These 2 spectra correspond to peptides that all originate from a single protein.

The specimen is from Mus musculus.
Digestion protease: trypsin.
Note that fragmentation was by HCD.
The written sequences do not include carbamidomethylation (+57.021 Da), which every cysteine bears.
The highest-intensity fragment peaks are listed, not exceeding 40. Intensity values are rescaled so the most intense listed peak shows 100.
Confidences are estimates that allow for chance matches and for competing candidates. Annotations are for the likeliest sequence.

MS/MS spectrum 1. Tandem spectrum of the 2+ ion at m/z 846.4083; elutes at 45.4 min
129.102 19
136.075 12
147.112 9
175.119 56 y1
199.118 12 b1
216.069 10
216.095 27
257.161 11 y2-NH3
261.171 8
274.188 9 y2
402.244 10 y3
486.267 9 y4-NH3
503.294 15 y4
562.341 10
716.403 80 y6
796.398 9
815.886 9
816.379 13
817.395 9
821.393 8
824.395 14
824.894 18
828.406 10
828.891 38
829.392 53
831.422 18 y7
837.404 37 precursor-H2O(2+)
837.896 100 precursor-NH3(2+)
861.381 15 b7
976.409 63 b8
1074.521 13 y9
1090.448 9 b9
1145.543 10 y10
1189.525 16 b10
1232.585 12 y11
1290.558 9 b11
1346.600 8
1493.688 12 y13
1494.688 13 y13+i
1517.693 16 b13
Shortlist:
  (+42.01)-RFNSANEDNVTQVR (prob. 85%)

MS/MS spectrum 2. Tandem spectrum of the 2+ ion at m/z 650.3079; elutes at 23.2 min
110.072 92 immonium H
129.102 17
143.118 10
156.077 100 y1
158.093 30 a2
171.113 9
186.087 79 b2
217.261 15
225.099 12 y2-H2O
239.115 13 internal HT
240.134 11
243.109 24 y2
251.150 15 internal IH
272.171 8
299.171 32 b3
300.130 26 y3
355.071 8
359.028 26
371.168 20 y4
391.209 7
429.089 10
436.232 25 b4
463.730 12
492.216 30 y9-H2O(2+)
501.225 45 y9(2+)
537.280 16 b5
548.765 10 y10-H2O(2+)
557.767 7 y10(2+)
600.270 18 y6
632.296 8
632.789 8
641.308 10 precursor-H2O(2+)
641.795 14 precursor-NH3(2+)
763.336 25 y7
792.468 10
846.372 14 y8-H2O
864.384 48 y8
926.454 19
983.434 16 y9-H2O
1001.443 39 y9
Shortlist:
  NAIHTYTQAGSH (prob. 99%)

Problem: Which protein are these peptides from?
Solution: Catalase (Cat, P24270).

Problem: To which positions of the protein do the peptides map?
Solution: RFNSANEDNVTQVR (431-444), NAIHTYTQAGSH (507-518).

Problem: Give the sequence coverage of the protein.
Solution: 5% of the protein: 26 of 527 residues.